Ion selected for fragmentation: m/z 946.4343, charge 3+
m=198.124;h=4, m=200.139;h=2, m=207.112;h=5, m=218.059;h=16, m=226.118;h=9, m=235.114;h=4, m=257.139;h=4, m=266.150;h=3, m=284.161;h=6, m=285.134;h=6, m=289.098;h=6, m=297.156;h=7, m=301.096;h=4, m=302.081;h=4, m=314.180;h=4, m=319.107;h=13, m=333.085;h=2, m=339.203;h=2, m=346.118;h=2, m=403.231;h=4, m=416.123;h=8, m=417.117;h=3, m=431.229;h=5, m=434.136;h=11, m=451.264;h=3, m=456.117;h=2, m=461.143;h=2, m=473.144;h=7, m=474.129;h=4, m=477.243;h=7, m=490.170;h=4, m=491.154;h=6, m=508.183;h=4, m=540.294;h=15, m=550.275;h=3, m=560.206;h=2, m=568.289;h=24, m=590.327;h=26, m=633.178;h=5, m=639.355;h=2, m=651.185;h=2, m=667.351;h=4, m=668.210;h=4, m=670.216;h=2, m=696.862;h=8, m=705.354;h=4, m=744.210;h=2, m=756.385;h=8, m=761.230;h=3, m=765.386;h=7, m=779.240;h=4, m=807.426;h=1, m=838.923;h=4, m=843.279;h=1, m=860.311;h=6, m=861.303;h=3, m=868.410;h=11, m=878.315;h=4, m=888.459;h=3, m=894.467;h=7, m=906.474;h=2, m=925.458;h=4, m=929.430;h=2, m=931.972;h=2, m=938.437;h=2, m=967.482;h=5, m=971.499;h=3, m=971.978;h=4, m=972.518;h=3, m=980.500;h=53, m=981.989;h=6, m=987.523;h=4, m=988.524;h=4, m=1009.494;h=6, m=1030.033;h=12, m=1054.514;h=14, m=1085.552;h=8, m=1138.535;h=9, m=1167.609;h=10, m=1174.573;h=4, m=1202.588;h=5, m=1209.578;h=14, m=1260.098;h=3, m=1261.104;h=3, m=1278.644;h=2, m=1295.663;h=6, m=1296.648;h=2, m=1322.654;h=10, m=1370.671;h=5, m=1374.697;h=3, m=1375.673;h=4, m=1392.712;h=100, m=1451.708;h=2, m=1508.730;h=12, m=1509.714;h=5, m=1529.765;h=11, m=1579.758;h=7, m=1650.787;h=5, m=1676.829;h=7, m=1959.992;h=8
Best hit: C[Carbamidomethyl]GTDGC[Carbamidomethyl]QVPSVFHPQLSVYDISSQR (prob. 99%)
Molecular formula: C120H185N35O41S2 | Calculated mass: 2836.2909 Da | Precursor error: -3.4 ppm | Bonds covered: 20 of 24 | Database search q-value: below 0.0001 | Stretches of unproven order: C1-G2, S22-R25
Fragment assignments: 1392.71 y12; 980.50 y17++; 590.33 y5; 568.29 PSVFH internal; 218.06 b2; 1054.51 y9; 319.11 b3; 1030.03 y18++; 1529.77 y13; 868.41 y7; 434.14 b4; 1167.61 y10; 226.12 PQ internal; 1959.99 y17; 696.86 y12++; 416.12 b4-H2O; 1085.55 y19-NH3++; 756.39 y13-H2O++; 477.24 y4; 473.14 b5-H2O; 1676.83 y14; 765.39 y13++; 284.16 VPS internal; 491.15 b5; 285.13 FH internal; 289.10 C[Carbamidomethyl]Q internal; 1295.66 y11; 860.31 b8-H2O; 1202.59 y21++; 431.23 PSVF internal; 967.48 y8; 633.18 b6-H2O; 198.12 PQ-CO internal; 779.24 b7; 301.10 b3-H2O; 838.92 y14++; 257.14 FH-CO internal; 878.32 b8; 971.98 y17-NH3++; 1375.67 y12-NH3; 705.35 y6; 761.23 b7-H2O; 1374.70 y12-H2O; 266.15 VPS-H2O internal; 888.46 y15++; 971.50 y17-H2O++; 1260.10 y22++; 339.20 PQL internal; 346.12 GC[Carbamidomethyl]Q internal; 461.14 DGC[Carbamidomethyl]Q internal; 1278.64 y11-NH3; 333.09 DGC[Carbamidomethyl] internal; 651.19 b6; 931.97 y16++

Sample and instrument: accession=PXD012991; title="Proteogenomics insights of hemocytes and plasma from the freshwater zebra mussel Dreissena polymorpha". Sample origin: Dreissena polymorpha. Proteolysis: trypsin. Instrument | Q Exactive.